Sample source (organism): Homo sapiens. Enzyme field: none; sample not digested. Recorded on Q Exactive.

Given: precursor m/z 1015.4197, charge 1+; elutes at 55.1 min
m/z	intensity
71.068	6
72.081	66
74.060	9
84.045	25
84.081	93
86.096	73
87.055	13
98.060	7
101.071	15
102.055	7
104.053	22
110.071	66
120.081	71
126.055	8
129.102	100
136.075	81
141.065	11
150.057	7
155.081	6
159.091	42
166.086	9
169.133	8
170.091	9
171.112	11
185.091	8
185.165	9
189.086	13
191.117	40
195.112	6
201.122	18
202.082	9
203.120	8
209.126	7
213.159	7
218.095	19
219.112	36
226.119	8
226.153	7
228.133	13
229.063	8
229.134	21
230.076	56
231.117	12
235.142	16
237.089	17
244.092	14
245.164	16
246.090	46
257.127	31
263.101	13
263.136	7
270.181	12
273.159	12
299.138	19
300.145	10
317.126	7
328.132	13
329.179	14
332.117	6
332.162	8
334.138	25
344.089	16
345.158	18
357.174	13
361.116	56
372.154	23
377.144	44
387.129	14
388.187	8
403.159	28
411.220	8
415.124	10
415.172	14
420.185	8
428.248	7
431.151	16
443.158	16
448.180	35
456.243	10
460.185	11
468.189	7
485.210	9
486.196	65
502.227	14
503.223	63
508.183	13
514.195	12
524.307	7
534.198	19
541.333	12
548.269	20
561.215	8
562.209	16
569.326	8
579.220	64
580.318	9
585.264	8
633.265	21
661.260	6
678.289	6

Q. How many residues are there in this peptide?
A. The peptide is 9 residues long.

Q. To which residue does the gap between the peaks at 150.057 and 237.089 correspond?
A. It works out to 87.032, which fits serine (S) (residue mass 87.032).

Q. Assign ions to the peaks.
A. immonium V 72.081, immonium T 74.060, immonium N 87.055, immonium M 104.053, immonium F 120.081, y1 150.057, a2 191.117, b2 219.112, y2 237.089, b3 334.138, a4 420.185, b4-NH3 431.151, b4 448.180, b5-H2O 561.215, b5 579.220, b6-NH3 661.260, b6 678.289

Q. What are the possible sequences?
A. AFDNMVTSM
Assignment confidence: 99%

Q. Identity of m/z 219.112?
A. At m/z 219.112: b2, corresponding to the first 2 residues (AF), charge 1+.